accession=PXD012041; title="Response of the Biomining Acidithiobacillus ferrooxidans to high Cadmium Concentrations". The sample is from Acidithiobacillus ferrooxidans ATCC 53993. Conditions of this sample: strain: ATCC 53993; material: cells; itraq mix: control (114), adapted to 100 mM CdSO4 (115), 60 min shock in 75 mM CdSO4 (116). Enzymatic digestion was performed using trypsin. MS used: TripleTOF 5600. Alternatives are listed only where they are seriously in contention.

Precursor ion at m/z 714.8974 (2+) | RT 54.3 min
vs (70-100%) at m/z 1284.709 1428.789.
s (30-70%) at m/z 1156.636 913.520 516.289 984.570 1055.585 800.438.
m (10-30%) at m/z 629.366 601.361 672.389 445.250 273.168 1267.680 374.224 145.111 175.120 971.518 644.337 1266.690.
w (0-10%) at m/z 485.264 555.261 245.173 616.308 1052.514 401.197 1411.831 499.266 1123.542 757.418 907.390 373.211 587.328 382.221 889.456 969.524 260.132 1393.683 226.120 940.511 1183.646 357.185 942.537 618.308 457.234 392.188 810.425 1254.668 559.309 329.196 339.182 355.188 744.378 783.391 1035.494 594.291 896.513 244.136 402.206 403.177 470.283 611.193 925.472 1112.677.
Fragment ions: 175.120 = y1 +R; 672.389 = y7; 800.438 = y8 +Q; 913.520 = y9 +I; 984.570 = y10 +A; 1156.636 = y12 +TA; 273.168 = b1 +(itraq4)-Q; 445.250 = b3 +TA; 516.289 = b4 +A; 629.366 = b5 +I; 757.418 = b6 +Q; 1055.585 = b9 +ANI; 1183.646 = b11 +AG; 1254.668 = b12 +A; 896.513 = y9-NH3; 357.185 = b2-NH3; 499.266 = b4-NH3; 925.472 = b8-NH3; 245.173 = a1
Assignment: (itraq4)-QTAAIQANIAGAR [high, 99%]
Precursor mass error: -11.5 ppm
Share of listed intensity explained: 43%
Cleavages seen: 8 of 12
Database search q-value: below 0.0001
Protein match: HlyD family secretion protein (DN052_06915, A0A2W1KJT2)
Protein positions: 95-107
Organism: Acidithiobacillus ferrooxidans
Precursor neutral mass: 1427.780 Da
Residues whose order the peaks leave open: T2-A3, A7-I9, A10-G11